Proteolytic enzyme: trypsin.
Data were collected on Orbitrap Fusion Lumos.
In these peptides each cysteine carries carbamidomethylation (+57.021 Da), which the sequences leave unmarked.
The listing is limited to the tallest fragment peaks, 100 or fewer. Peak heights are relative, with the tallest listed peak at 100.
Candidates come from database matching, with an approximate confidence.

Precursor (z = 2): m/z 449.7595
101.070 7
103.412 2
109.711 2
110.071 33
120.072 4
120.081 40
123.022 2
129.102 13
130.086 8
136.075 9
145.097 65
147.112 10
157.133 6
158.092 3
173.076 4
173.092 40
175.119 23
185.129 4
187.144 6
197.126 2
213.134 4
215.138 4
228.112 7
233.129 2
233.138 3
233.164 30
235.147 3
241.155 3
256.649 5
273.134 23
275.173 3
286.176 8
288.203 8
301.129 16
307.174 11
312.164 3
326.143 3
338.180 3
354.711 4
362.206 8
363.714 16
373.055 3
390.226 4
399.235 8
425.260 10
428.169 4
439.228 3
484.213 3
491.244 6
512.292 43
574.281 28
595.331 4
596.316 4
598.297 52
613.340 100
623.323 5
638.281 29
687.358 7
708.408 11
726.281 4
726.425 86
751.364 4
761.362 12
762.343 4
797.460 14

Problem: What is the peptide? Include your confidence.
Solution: {"TALTSHLR": 0.99}

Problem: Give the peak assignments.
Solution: y5 (613.340), y6 (726.425), a2 (145.097), y4 (512.292), b2 (173.092), imm H (110.071), y1 (175.119), y6^2 (363.714), y7 (797.460), y6-H2O (708.408), y5^2 (307.174), y3 (425.260), b3 (286.176), y2 (288.203), y7^2 (399.235), int(LT-CO) (187.144), int(AL-CO) (157.133), y4^2 (256.649), y7-H2O^2 (390.226), y6-H2O^2 (354.711), int(AL) (185.129), int(LT) (215.138), y5-NH3 (596.316), y5-H2O (595.331), int(LTSH) (439.228), int(TSH) (326.143), int(SHL) (338.180), y1-NH3 (158.092), int(LT-H2O) (197.126)

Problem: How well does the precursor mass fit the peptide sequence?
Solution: The expected m/z is 449.7589, making the error +1.4 ppm.

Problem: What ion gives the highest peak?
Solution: The ion y5 accounts for m/z 613.340: the last 5 residues (TSHLR), charge 1+.